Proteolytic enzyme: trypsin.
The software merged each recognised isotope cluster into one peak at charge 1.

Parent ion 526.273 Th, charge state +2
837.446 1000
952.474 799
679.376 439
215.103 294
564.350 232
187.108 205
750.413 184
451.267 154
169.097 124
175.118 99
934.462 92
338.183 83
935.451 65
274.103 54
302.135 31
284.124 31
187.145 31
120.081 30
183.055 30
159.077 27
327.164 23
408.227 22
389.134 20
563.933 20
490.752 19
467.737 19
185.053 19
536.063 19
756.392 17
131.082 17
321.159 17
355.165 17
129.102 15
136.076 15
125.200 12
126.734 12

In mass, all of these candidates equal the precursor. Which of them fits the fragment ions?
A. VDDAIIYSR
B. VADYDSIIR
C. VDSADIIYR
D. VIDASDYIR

The answer is C, VDSADIIYR.

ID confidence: secure, 99%
Identified fragments:
131.08,int SA-CO
136.08,immonium Y
159.08,int SA
175.12,y1+
187.11,a2+
215.10,b2+
274.10,int DSA
284.12,b3-H2O+
302.14,b3+
321.16,y2-NH3+
338.18,y2+
355.17,b4-H2O+
451.27,y3+
467.74,y8-H2O++
564.35,y4+
679.38,y5+
750.41,y6+
837.45,y7+
934.46,y8-H2O+
935.45,y8-NH3+
952.47,y8+